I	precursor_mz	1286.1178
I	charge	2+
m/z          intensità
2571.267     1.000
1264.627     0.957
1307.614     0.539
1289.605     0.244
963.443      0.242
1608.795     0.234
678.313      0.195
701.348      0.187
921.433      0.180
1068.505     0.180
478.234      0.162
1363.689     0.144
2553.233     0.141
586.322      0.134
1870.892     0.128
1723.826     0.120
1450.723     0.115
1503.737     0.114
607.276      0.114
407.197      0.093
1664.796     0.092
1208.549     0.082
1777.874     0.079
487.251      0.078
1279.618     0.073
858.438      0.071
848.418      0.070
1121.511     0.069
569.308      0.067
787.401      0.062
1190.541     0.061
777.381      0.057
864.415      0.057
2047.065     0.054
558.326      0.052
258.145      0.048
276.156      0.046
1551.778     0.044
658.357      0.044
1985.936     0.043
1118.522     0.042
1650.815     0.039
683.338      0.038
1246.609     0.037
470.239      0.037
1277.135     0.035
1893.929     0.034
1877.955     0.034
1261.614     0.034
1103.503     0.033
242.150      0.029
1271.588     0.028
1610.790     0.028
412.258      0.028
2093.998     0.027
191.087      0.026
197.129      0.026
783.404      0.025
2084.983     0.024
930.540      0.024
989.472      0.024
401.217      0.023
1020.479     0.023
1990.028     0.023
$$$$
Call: KAGTEVDFDGTSVPVFGSVAEAMEK
Confidence in the match: very high
Theoretical neutral mass: 2570.2210 Da; Precursor error: +0.0 ppm; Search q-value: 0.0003; Protein: Succinate--CoA ligase [ADP-forming] subunit alpha (sucD, A0ABY3Z0H9); Neutral mass: 2570.221 Da; Order taken from the database: K1-E5, P14-V15, E24-K25
Peak identities: 276.156 -> y2 +EK, 407.197 -> y3 +M, 478.234 -> y4 +A, 607.276 -> y5 +E, 678.313 -> y6 +A, 777.381 -> y7 +V, 864.415 -> y8 +S, 921.433 -> y9 +G, 1068.505 -> y10 +F, 1264.627 -> y12 +PV, 1363.689 -> y13 +V, 1450.723 -> y14 +S, 1551.778 -> y15 +T, 1608.795 -> y16 +G, 1723.826 -> y17 +D, 1870.892 -> y18 +F, 1985.936 -> y19 +D, 2084.983 -> y20 +V, 487.251 -> b5, 586.322 -> b6 +V, 701.348 -> b7 +D, 848.418 -> b8 +F, 963.443 -> b9 +D, 1121.511 -> b11 +GT, 1208.549 -> b12 +S, 1307.614 -> b13 +V, 1503.737 -> b15 +PV, 1650.815 -> b16 +F, 1893.929 -> b19 +GSV, 2093.998 -> b21 +AE, 258.145 -> y2-H2O, 1246.609 -> y12-H2O, 683.338 -> b7-H2O, 1103.503 -> b11-H2O, 1190.541 -> b12-H2O, 1289.605 -> b13-H2O, 558.326 -> a6, 1279.618 -> a13, 197.129 -> internal VP, 401.217 -> internal PVFG

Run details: The material is from Streptomyces rimosus subsp. rimosus. Experimental condition: material: cells. The protein sample was treated with trypsin for digestion. The mass spectrometer used for acquisition was Q Exactive HF. Note that fragments of known charge are reported as if singly charged.